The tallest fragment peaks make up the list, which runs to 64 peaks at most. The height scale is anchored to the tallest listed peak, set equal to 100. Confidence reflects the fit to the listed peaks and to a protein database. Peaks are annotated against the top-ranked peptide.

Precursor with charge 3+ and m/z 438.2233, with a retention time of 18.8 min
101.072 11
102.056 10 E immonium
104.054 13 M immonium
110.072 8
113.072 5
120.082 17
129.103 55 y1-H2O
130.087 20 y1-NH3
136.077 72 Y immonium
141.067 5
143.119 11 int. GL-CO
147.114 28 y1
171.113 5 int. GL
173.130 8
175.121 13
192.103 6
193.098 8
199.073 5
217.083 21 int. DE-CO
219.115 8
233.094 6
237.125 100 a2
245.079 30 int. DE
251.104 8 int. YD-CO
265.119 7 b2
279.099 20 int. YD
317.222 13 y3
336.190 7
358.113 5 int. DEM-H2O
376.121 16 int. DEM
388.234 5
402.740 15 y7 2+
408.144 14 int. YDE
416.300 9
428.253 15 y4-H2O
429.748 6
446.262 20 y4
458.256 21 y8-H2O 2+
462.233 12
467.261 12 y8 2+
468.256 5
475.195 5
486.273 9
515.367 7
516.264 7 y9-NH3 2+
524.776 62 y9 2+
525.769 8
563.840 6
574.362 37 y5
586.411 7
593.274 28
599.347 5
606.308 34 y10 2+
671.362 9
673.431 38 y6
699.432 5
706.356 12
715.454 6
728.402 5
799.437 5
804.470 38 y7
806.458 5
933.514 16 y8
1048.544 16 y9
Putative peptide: TYDEMVKEGLK
Estimated confidence: secure, 99%
Modifications: none; Elemental formula: C57H93N13O20S; Theoretical neutral mass: 1311.6381 Da; Mass error: +7.6 ppm; Cleavages seen: 9 of 10; Protein: Aldehyde oxidoreductase (C3Y92_17455, A0A4P6HNU9); Protein positions: 730-740; Stretches of unproven order: G9-L10
Probably co-isolated: RLESIEAVIKR (3+), giving y1 175.121, y3 416.300, b4 486.273, y4 515.367, y5 586.411, y6 715.454, b6 728.402, b7 799.437

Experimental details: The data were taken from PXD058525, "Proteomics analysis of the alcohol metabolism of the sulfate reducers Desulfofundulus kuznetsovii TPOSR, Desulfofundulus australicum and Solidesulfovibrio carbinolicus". The digest was prepared with trypsin. Fragment spectra were generated by HCD and measured on Orbitrap Exploris 480.